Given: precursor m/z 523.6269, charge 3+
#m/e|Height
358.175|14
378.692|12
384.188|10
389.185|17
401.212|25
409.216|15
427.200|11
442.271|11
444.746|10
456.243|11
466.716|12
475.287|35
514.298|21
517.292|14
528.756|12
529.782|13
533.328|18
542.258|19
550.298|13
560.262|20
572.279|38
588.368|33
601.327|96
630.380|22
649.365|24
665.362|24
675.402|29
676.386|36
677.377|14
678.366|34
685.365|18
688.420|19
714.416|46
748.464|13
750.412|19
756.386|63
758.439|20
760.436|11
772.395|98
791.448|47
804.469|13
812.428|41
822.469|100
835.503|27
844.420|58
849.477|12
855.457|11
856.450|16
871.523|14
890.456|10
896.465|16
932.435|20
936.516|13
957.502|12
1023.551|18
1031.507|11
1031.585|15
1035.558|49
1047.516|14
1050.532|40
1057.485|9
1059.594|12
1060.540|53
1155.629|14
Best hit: DKSAASPVVISIPER, 90%
Modified residues: none; Molecular formula: C68H117N19O23; Precursor error: +1.2 ppm; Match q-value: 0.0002; Taxon: Mus musculus; Measured neutral mass: 1567.859 Da
Peak assignments:
- y3, 401.212
- y4, 514.298
- y5, 601.327
- y6, 714.416
- b6, 560.262
- b8, 756.386
- b8^2, 378.692
- b9, 855.457
- b4-H2O, 384.188
- b6-H2O, 542.258

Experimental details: Taxonomy: Mus musculus. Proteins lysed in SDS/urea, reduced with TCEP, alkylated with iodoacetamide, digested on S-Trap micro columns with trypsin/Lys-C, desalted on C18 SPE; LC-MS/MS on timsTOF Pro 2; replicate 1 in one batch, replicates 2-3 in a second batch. Digest: trypsin. The measurements were made on timsTOF Pro 2. Charge deconvolution was applied to those fragments whose charge was readable.